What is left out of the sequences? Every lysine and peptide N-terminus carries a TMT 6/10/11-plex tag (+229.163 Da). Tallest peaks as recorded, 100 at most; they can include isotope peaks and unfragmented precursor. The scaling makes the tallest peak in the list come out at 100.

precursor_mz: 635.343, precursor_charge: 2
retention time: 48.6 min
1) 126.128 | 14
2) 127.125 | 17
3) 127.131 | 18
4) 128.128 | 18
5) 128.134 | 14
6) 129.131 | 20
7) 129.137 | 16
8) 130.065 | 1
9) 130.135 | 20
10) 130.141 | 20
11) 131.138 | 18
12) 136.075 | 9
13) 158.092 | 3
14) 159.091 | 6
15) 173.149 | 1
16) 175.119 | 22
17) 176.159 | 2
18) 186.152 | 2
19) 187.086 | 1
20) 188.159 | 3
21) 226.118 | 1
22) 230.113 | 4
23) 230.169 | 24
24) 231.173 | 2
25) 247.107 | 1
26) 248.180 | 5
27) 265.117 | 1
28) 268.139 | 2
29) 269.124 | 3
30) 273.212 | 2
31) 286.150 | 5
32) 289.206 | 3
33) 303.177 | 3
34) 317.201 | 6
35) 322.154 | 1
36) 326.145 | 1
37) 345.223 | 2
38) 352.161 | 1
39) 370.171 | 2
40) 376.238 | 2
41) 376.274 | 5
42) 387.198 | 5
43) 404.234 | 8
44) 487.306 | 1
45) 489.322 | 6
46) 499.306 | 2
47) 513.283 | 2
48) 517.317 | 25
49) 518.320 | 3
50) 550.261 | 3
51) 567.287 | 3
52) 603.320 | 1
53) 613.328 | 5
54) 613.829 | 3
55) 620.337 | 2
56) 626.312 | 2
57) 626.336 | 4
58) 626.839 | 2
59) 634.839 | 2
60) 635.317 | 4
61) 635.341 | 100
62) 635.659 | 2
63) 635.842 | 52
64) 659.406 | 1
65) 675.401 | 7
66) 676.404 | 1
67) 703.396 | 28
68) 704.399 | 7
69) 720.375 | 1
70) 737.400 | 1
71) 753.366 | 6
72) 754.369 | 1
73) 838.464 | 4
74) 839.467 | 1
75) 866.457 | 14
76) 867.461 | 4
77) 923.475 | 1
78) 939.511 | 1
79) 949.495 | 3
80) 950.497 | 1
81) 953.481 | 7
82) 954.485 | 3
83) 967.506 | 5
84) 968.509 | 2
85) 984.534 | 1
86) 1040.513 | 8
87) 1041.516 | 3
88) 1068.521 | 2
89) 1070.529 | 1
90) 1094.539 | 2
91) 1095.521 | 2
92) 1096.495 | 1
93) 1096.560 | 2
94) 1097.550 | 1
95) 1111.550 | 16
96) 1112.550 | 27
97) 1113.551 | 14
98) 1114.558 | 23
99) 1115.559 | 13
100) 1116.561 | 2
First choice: SSLWYTQR
Estimated confidence: high
Other candidates: -
PTMs: only the fixed ones | Formula: C55[13C]4H89N14[15N]O16 | Calculated mass: 1268.6716 Da | Share of listed intensity explained: 76% | Cleavages seen: 7 of 7 | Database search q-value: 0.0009 | Order not fixed by the main ion series: none
Assignments:
  635.341 precursor++
  635.842 precursor++ isotope
  703.396 b4+
  517.317 b3+
  230.169 tag ion
  175.119 y1+
  130.135 tag reporter
  129.131 tag reporter
  130.141 tag reporter
  128.128 tag reporter
  127.131 tag reporter
  131.138 tag reporter
  127.125 tag reporter
  129.137 tag reporter
  126.128 tag reporter
  866.457 b5+
  128.134 tag reporter
  136.075 imm. Y
  404.234 b2+
  675.401 a4+
  953.481 y7+
  704.399 b4+ isotope
  159.091 imm. W
  753.366 y5+
  489.322 a3+
  317.201 b1+
  286.150 y2-NH3+
  967.506 b6+
  387.198 y3-NH3+
  867.461 b5+ isotope
  626.336 precursor-H2O++
  230.113 int. TQ
  838.464 a5+
  567.287 y4+
  158.092 y1-NH3+
  289.206 a1+
  518.320 b3+ isotope
  949.495 b6-H2O+
  954.485 y7+ isotope
  303.177 y2+
  550.261 y4-NH3+
  376.238 a2+
  626.839 precursor-H2O++ isotope
  968.509 b6+ isotope
  499.306 b3-H2O+
  231.173 tag ion isotope
  754.369 y5+ isotope
  676.404 a4+ isotope
  839.467 a5+ isotope
  950.497 b6-H2O+ isotope
  265.117 int. YT
  939.511 a6+
  247.107 int. YT-H2O

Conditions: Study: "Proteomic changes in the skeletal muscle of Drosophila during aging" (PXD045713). Sample from Drosophila melanogaster. Experimental condition: run type: fraction series; strain: w1118; material: thorax (skeletal muscle), male; mixed conditions: age 1 week and 8 weeks; fraction: 4. Protein cleavage by trypsin. The instrument was Orbitrap Fusion, and the fragmentation method was HCD.